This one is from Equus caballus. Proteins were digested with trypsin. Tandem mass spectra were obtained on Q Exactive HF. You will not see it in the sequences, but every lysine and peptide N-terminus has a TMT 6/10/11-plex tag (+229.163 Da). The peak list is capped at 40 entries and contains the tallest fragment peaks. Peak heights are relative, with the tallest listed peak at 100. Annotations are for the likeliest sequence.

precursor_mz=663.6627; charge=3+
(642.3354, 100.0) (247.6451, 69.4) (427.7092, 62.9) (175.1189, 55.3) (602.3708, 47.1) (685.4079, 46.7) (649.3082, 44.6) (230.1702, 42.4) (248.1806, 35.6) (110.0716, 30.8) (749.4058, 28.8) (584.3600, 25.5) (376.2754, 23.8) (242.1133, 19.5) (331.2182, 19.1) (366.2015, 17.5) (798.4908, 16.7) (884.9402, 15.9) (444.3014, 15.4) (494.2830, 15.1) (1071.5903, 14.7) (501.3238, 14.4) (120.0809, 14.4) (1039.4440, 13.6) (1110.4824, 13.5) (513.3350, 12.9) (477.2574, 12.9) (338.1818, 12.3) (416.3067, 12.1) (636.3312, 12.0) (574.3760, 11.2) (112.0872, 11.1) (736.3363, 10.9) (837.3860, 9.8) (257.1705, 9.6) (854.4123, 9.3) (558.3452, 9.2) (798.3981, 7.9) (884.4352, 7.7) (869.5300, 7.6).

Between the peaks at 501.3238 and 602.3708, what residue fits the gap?
Subtraction gives 101.0470, which matches the residue mass of threonine (T) (101.0477).

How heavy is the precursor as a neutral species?
First m/z − 1.00728, then × 3: 1987.966 Da.

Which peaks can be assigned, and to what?
175.1189 (y1), 494.2830 (y3), 247.6451 (y3^2), 854.4123 (y7), 427.7092 (y7^2), 331.2182 (b1), 444.3014 (b2), 501.3238 (b3), 602.3708 (b4), 749.4058 (b5), 477.2574 (y3-17), 649.3082 (y5-17), 736.3363 (y6-17), 837.3860 (y7-17), 1039.4440 (y9-17), 1110.4824 (y10-17), 584.3600 (b4-18), 685.4079 (b5-64), 798.4908 (b6-64), 869.5300 (b7-64), 1071.5903 (b9-64), 416.3067 (a2), 574.3760 (a4), 642.3354 (prec-64^3), 112.0872 (imm R-17), 230.1702 (tag ion)

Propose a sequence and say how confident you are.
TLGTM(+15.99)IASDTSGDYRR, 98%

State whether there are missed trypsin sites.
1 left uncut: after R15.

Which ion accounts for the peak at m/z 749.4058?
The annotation at m/z 749.4058 is b5, which stands for the first 5 residues (TLGTM), charge 1+.